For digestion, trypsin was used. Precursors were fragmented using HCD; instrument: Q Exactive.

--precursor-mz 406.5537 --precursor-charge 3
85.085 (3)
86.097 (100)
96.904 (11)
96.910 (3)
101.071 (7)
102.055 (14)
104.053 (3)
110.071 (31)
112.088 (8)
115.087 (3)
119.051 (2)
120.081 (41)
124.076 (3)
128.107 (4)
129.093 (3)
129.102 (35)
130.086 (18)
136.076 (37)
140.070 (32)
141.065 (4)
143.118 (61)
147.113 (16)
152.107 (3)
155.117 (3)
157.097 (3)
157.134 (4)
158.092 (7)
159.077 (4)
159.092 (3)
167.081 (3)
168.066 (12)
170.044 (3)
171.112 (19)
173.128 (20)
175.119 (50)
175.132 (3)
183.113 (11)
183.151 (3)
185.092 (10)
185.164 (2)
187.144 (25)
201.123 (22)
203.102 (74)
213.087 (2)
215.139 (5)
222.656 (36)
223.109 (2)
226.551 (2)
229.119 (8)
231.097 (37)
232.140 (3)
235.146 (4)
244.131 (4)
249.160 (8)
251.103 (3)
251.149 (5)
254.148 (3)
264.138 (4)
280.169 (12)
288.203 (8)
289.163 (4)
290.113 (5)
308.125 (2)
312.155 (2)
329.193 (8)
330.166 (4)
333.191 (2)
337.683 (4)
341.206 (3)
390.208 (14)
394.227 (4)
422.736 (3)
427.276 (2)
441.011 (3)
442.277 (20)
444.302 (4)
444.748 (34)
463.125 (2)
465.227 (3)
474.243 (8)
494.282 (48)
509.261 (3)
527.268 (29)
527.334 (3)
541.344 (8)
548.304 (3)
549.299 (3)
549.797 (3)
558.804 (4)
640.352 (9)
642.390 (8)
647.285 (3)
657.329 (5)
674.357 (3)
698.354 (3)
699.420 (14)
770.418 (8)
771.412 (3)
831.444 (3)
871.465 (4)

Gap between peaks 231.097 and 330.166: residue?
Measured gap 99.069 versus residue mass 99.068: a match to valine (V).

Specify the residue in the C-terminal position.
Arginine, symbol R.

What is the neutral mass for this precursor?
With 1.00728 as the proton mass, (m/z − 1.00728) × 3 = 1216.639 Da.

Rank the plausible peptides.
* TEVTLDDIRR (confidence 99%)

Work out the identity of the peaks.
86.097 -> Imm-L/I; 203.102 -> a2; 175.119 -> y1; 494.282 -> y8++; 231.097 -> b2; 222.656 -> y3++; 444.748 -> y7++; 102.055 -> Imm-E; 280.169 -> y4++; 112.088 -> Imm-R-NH3; 770.418 -> y6-NH3; 158.092 -> y1-NH3; 657.329 -> y5-NH3; 444.302 -> y3; 871.465 -> y7-NH3; 394.227 -> y6++; 330.166 -> b3; 558.804 -> y9++; 337.683 -> y5++; 549.797 -> y9-H2O++; 674.357 -> y5; 312.155 -> b3-H2O; 213.087 -> b2-H2O; 427.276 -> y3-NH3